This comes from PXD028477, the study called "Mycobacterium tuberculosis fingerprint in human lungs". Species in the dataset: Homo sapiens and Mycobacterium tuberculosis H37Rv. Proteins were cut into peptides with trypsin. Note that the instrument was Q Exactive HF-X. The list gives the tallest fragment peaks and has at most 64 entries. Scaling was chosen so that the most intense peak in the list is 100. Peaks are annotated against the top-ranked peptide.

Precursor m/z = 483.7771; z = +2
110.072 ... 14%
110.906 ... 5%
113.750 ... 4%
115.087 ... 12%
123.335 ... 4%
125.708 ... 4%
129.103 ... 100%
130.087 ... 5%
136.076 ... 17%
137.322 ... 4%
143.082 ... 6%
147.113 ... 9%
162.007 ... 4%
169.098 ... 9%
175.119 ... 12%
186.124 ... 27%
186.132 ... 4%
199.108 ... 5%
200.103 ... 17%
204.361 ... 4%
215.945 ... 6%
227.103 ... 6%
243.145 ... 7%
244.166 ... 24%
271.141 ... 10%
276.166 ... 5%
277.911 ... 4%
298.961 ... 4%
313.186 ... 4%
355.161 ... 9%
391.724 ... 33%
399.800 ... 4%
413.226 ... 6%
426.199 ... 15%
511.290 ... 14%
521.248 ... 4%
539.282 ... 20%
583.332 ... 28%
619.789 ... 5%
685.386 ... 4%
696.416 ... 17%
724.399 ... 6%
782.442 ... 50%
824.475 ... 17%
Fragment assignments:
  110.072 immonium H
  115.087 a2
  143.082 b2
  175.119 y1
  200.103 b3
  243.145 a4
  271.141 b4
  276.166 y2
  313.186 internal AGAI
  413.226 y3
  583.332 y5
  696.416 y6
  824.475 y8
Top candidate: AAGAIAVHTR
Reliability: 99%
Other possibilities: n/a
Calculated mass: 965.5407 Da | Precursor error: -1.0 ppm | Intensity explained: 28% | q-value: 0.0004 | Source protein: Uncharacterized oxidoreductase Rv2073c (Rv2073c, P9WGR3) | Observed mass: 965.540 Da